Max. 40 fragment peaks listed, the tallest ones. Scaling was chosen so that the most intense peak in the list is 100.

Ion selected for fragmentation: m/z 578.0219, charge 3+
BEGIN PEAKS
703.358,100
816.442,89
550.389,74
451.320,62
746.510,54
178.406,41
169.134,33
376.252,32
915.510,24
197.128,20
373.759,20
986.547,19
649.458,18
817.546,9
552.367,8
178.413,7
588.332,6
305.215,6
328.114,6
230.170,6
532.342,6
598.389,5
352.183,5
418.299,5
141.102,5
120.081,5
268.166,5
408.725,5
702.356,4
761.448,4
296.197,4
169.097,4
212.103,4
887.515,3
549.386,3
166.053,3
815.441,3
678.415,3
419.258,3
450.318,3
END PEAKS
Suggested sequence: (tmtpro)-APDDLVAPVVK(tmtpro) 99%
Modifications: a TMTpro tag on the N-terminus and a TMTpro tag on K11 | Calculated mass: 1731.0428 Da | Mass error: +0.6 ppm | Explained intensity: 83% | Backbone bonds with an ion: 9 of 10 | Protein match: U4/U6 small nuclear ribonucleoprotein Prp4 (PRPF4, O43172) | Protein positions: 16-26 | Taxon: Homo sapiens | Observed mass: 1731.044 Da
Explained peaks: {"b4": 703.358, "b5": 816.442, "y2": 550.389, "y1": 451.320, "y4": 746.510, "internal-PV-CO": 169.134, "b1": 376.252, "b6": 915.510, "internal-PV": 197.128, "y4++": 373.759, "b7": 986.547, "y3": 649.458, "y5": 817.546, "b3": 588.332, "whole tag": 305.215, "internal-PDD": 328.114, "internal-AP-CO": 141.102, "internal-VAP": 268.166, "internal-PVV": 296.197, "internal-AP": 169.097, "a6": 887.515}

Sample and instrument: The sample material stems from Homo sapiens. Sample conditions: strain: HCT116; material: cell lysate; extract: soluble fraction after 48-58 °C heat gradient; multiplexed treatments: water control, O-acetyl-ADP-ribose, ADP-ribose, nicotinamide, NAD, AMP (1 mM each). Peptides were generated by digestion with trypsin. Fragmentation: HCD; instrument: Orbitrap Fusion Lumos.